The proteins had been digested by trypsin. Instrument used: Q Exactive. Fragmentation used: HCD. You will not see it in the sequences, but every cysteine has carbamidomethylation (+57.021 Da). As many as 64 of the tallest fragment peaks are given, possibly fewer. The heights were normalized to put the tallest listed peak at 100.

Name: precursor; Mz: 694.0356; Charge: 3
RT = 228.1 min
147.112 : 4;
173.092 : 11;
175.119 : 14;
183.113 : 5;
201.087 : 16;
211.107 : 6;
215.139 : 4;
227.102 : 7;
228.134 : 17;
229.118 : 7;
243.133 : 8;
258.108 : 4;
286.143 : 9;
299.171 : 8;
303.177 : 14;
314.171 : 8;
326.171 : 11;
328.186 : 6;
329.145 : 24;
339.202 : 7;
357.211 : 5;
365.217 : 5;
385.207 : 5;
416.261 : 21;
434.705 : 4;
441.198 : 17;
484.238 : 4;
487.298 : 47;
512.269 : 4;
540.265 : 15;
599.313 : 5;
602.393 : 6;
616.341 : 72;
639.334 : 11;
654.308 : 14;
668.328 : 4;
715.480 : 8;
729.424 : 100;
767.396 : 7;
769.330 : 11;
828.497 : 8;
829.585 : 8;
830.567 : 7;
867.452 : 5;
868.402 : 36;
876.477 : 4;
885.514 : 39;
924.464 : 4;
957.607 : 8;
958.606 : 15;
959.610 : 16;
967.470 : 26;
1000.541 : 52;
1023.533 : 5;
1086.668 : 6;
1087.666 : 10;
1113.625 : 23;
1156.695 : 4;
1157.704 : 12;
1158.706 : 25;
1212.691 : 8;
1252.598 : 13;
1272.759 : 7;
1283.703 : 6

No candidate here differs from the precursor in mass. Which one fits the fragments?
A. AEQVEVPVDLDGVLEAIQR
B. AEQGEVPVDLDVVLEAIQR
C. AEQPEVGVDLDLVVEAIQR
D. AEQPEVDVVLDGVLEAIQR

Candidate D. Matching b and y ions: 16 for A, 12 for B, 9 for C and 20 for D.

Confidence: high
Fragment assignments:
* 173.09 = a2
* 175.12 = y1
* 201.09 = b2
* 211.11 = int(EV-H2O)
* 215.14 = int(LE-CO)
* 227.10 = int(PE)
* 229.12 = int(EV)
* 243.13 = int(LE)
* 258.11 = int(EQ)
* 303.18 = y2
* 314.17 = int(VDV)
* 326.17 = int(PEV)
* 328.19 = int(VLD)
* 329.15 = b3
* 365.22 = y6++
* 385.21 = int(VLDG)
* 416.26 = y3
* 441.20 = int(PEVD)
* 487.30 = y4
* 540.27 = int(PEVDV)
* 599.31 = y5-NH3
* 616.34 = y5
* 639.33 = int(PEVDVV)
* 654.31 = b6
* 729.42 = y6
* 769.33 = b7
* 828.50 = y7
* 868.40 = b8
* 876.48 = y16++
* 885.51 = y8
* 967.47 = b9
* 1000.54 = y9
* 1113.63 = y10
* 1212.69 = y11
* 1252.60 = b12